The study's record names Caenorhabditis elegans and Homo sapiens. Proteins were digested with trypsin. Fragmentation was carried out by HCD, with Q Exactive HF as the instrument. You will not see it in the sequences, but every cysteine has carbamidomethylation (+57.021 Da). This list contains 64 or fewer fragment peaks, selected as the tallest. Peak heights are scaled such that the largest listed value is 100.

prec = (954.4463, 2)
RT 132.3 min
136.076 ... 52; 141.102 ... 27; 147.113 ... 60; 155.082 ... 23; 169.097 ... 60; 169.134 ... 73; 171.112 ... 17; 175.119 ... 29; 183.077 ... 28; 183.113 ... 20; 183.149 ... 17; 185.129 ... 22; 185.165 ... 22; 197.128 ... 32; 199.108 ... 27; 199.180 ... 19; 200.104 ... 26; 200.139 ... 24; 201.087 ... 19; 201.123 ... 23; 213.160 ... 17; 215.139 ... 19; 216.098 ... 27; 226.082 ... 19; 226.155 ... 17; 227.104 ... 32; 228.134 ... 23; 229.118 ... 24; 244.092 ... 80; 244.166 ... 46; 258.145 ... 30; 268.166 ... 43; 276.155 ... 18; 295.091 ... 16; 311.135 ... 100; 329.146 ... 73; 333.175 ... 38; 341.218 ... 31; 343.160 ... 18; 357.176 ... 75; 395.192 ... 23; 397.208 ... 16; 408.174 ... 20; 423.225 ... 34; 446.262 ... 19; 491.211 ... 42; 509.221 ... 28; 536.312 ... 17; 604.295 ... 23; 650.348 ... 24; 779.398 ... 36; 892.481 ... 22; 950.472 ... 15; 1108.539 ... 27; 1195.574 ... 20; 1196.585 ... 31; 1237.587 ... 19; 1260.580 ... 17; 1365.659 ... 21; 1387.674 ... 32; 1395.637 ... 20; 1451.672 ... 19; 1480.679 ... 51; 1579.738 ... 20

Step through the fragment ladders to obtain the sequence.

At charge 2+, a precursor m/z of 954.4463 gives a neutral mass of 1906.878 Da.

The y ladder begins at 19.018 (water plus a proton) and is read from the C-terminus:
y1 147.113: +128.095 = K
y2 276.155: +129.042 = E
y3 423.225: +147.070 = F
y4 536.312: +113.087 = L/I
y5 650.348: +114.036 = N
y6 779.398: +129.050 = E
y7 892.481: +113.083 = L/I
y9 1108.539: +216.058 = possibly D + T, or E + S
y10 1237.587: +129.048 = E
y11 1365.659: +128.072 = Q
y12 1480.679: +115.020 = D
y13 1579.738: +99.059 = V
Delta (MH+ - last y): 328.15 = a gap (residues unknown)

Reading from the N-terminal end, the b series starts at a proton (1.007):
b2 201.087: +200.080 = possibly A + E
b3 329.146: +128.059 = Q

Reading, N- to C-terminus: <gap 200.080>QVDQE<gap 216.058>LENLFEK (unresolved stretches are given as masses). Any L could be I.

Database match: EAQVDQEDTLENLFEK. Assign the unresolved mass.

- EA: calculated 200.080, observed 200.080
- DT: calculated 216.075, observed 216.058
The peptide's calculated mass is 1906.880 Da.

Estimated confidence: near certain, 99%
Peak annotations: 311.135 = b3-H2O, 357.176 = internal-LEN, 329.146 = b3, 147.113 = y1, 1480.679 = y12, 779.398 = y6, 423.225 = y3, 258.145 = y2-H2O, 183.077 = b2-H2O, 1108.539 = y9, 650.348 = y5, 892.481 = y7, 1365.659 = y11, 1579.738 = y13, 1237.587 = y10, 201.087 = b2, 276.155 = y2, 343.160 = internal-QVD, 536.312 = y4